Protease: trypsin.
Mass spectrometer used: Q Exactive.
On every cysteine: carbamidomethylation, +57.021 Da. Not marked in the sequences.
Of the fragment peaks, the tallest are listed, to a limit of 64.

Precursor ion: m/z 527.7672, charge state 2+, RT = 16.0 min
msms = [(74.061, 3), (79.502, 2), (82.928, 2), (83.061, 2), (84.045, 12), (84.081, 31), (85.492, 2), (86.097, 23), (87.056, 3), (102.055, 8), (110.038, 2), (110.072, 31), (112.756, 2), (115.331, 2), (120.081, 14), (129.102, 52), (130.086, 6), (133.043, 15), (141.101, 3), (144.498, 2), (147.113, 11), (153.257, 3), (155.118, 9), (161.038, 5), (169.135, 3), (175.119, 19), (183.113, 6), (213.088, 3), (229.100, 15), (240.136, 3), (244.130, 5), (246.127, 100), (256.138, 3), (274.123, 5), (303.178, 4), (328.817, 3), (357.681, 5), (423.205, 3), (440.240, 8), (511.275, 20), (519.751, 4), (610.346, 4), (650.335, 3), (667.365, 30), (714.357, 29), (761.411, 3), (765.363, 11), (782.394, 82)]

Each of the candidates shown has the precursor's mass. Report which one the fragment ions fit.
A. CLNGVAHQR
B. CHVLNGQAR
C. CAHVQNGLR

Option A: CLNGVAHQR. b and y ions matched in the spectrum: 8 for A, 1 for B and 1 for C.

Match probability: 90%
Peak annotations: 246.127 a2, 110.072 H immonium, 667.365 y6, 86.097 L/I immonium, 511.275 y4, 175.119 y1, 133.043 a1, 84.045 Q-NH3 immonium, 440.240 y3, 274.123 b2, 610.346 y5, 303.178 y2, 87.056 N immonium, 650.335 y6-NH3, 256.138 y4^2